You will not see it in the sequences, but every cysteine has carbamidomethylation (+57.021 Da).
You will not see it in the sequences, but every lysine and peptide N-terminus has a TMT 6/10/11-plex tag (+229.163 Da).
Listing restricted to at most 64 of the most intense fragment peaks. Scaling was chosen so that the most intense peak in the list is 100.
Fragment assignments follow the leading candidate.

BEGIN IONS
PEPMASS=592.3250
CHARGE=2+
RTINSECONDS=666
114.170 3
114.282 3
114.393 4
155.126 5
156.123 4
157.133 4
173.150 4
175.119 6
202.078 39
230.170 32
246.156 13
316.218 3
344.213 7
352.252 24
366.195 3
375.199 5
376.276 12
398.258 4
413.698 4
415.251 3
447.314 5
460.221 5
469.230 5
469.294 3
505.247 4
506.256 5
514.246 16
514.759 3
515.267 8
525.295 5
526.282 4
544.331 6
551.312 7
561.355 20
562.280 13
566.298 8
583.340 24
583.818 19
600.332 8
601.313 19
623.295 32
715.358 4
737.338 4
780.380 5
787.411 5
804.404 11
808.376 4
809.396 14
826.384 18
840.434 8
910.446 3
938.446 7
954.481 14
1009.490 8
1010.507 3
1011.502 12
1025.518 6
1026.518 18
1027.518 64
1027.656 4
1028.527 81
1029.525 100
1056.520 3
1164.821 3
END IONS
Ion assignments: {"y1 +K": 376.28, "y2 +A": 447.31, "y3 +N": 561.36, "y6 +AAD[Cation:Na]": 840.43, "b1 +N": 344.21, "b2 +A": 415.25, "b4 +AD[Cation:Na]": 623.30, "b5 +N": 737.34, "b6 +A": 808.38, "y3-NH3": 544.33, "a1": 316.22, "a6": 780.38, "prec-NH3++": 583.82, "intact tag": 230.17}
Best match: NAADNAK with a sodium ion in place of a proton (+21.982 Da) (unlocalised)
Reliability: probable

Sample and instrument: Sample from Chryseobacterium sp. P567. Conditions of this sample: strain: WX1; material: cells; time: 24 h; medium: doxycycline degradation medium. Enzyme used for proteolysis: trypsin. Acquisition: HCD on Orbitrap Exploris 480.